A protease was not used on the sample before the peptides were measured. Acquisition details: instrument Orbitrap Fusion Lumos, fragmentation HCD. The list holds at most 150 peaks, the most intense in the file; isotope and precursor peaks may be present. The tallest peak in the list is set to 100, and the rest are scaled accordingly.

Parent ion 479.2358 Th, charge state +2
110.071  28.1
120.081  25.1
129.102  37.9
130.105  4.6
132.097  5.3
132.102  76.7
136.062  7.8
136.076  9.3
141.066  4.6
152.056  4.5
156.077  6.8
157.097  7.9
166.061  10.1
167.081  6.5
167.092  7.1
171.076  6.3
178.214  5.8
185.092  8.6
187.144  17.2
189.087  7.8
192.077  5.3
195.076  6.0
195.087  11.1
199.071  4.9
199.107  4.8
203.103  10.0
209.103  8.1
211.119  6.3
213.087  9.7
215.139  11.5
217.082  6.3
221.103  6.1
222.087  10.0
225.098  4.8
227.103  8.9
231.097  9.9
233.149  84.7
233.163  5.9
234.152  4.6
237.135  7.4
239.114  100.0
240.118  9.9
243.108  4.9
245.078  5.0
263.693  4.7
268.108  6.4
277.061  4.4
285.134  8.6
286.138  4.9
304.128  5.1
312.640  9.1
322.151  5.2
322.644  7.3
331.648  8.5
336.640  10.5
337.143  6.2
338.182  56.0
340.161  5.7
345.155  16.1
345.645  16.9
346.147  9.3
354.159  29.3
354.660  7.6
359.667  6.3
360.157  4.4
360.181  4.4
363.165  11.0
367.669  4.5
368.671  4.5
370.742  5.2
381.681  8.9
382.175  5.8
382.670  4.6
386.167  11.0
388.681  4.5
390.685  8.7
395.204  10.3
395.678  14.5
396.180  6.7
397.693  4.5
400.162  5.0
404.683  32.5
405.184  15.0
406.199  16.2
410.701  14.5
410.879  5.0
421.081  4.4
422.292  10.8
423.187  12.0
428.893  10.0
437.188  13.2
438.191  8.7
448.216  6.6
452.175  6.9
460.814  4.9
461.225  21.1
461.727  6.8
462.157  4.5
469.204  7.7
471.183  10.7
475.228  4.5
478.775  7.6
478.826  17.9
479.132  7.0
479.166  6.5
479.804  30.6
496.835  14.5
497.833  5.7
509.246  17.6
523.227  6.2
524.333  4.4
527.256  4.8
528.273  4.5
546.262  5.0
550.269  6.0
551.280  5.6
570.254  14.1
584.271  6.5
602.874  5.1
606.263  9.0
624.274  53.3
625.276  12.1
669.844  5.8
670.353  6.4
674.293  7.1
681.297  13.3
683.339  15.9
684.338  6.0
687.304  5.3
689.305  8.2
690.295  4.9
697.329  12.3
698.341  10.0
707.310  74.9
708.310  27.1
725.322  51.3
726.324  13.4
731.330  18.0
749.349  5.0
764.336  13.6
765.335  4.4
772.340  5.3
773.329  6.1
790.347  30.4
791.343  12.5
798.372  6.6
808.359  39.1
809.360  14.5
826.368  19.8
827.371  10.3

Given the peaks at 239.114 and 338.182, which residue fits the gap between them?
Taking the difference yields 99.068, in agreement with valine (V), residue mass 99.068.

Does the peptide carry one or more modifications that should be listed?
No, nothing to report.

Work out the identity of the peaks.
132.102 = y1, 233.149 = y2, 239.114 = b2, 338.182 = b3, 395.204 = b4, 509.246 = b5, 624.274 = b6, 312.640 = b6 2+, 725.322 = b7, 363.165 = b7 2+, 826.368 = b8, 215.139 = y2-H2O, 221.103 = b2-H2O, 606.263 = b6-H2O, 304.128 = b6-NH3 2+, 707.310 = b7-H2O, 354.159 = b7-H2O 2+, 808.359 = b8-H2O, 404.683 = b8-H2O 2+, 211.119 = a2, 697.329 = a7, 798.372 = a8, 129.102 = int(VG-CO), 157.097 = int(VG), 185.092 = int(TT-H2O), 189.087 = int(DT-CO), 199.071 = int(DT-H2O), 203.103 = int(TT), 217.082 = int(DT), 237.135 = int(HV), 386.167 = int(VGND), 110.071 = Imm-H, 130.105 = int(VG-CO) iso1, 234.152 = y2 iso1, 240.118 = b2 iso1, 354.660 = b7-H2O 2+ iso1, 405.184 = b8-H2O 2+ iso1, 625.276 = b6 iso1, 708.310 = b7-H2O iso1, 726.324 = b7 iso1, 809.360 = b8-H2O iso1, 827.371 = b8 iso1

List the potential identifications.
THVGNDTTL
Conf.: secure

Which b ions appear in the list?
b2, b3, b4, b5, b6, b7 and b8.